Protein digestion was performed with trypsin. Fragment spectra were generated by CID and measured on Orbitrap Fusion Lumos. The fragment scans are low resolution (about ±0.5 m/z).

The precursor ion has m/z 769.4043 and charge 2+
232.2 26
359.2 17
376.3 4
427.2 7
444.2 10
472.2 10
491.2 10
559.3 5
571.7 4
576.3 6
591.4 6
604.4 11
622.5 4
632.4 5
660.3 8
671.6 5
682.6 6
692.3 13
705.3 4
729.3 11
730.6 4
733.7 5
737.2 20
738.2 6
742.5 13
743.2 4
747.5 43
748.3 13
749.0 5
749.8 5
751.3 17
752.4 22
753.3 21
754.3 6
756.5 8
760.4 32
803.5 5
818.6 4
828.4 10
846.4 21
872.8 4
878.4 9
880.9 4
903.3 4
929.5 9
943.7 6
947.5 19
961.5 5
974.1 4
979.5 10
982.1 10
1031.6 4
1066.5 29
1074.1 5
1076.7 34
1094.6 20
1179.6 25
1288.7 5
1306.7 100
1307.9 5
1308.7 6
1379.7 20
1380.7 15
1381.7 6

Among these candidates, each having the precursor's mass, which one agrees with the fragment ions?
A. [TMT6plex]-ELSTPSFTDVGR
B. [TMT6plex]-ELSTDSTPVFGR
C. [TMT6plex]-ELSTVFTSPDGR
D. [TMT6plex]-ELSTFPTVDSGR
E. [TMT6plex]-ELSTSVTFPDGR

E: [TMT6plex]-ELSTSVTFPDGR. Totals of matched b and y ions: 10 for A, 10 for B, 13 for C, 10 for D and 17 for E.

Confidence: very high, 99%
Ion assignments: y2 232.2 | b1 359.2 | y4-NH3 427.2 | y4 444.2 | b2 472.2 | b3 559.3 | y5 591.4 | a4 632.4 | b4 660.3 | y6 692.3 | b5-H2O 729.3 | b5 747.5 | p-H2O²⁺ 760.4 | b6-H2O 828.4 | b6 846.4 | y8 878.4 | b7-H2O 929.5 | b7 947.5 | y9-H2O 961.5 | y9 979.5 | y10 1066.5 | b8-H2O 1076.7 | b8 1094.6 | y11 1179.6 | b10-H2O 1288.7 | b10 1306.7